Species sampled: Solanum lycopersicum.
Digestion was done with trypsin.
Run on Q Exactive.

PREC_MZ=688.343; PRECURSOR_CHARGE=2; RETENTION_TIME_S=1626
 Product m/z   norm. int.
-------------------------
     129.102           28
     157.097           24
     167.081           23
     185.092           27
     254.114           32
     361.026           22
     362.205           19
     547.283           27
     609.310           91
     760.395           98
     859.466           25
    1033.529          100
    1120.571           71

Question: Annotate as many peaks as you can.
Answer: 362.205 (y3), 547.283 (y5), 760.395 (y7), 859.466 (y8), 1033.529 (y10), 1120.571 (y11), 609.310 (y12++), 129.102 (y1-H2O), 157.097 (SP-CO internal), 167.081 (SP-H2O internal), 185.092 (SP internal)

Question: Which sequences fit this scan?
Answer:
1. ASPSSSVNVNASQK [99%]

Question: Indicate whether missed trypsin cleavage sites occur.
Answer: None were missed.

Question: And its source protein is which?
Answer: ornithine carbamoyltransferase (OTC, K4BVE0), residues 59 to 72.

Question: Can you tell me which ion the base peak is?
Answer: The ion at m/z 1033.529 is y10, corresponding to the last 10 residues (SSVNVNASQK), charge 1+.